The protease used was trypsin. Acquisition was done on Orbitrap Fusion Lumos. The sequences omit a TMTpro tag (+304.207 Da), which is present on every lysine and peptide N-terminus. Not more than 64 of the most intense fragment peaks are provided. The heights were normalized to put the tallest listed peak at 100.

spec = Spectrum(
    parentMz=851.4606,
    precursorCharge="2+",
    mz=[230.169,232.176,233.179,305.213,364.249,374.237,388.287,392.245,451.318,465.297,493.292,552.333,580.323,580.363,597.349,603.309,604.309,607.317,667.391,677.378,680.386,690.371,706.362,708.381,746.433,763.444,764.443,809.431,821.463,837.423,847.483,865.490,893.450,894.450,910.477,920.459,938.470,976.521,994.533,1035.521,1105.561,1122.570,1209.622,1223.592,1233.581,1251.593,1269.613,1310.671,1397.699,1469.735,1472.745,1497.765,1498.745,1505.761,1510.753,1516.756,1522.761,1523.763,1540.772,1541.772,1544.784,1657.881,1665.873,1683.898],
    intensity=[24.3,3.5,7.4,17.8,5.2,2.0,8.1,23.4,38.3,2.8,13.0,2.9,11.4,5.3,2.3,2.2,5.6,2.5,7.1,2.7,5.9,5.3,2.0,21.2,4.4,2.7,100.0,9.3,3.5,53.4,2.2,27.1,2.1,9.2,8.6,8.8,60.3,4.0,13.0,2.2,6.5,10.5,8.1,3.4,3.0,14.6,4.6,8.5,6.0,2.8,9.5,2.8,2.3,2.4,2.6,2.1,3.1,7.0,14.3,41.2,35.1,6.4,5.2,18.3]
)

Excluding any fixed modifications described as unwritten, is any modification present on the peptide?
No.

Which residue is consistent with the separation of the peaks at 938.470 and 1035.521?
The gap equals 97.051 and corresponds to proline (P), which has a residue mass of 97.053.

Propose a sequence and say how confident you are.
STSQETPSEK
P(correct): 0.99

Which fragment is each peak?
305.213: tag ion
364.249: a1
392.245: b1
451.318: y1
465.297: a2
493.292: b2
552.333: a3
580.323: b3
580.363: y2
667.391: y3
680.386: a4
690.371: b4-H2O
708.381: b4
746.433: y4-H2O
764.443: y4
809.431: a5
837.423: b5
847.483: y5-H2O
865.490: y5
910.477: a6
920.459: b6-H2O
938.470: b6
976.521: y6-H2O
994.533: y6
1035.521: b7
1105.561: y7-NH3
1209.622: y8
1233.581: b9-H2O
1251.593: b9
1310.671: y9

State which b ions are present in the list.
b1, b2, b3, b4, b5, b6, b7 and b9.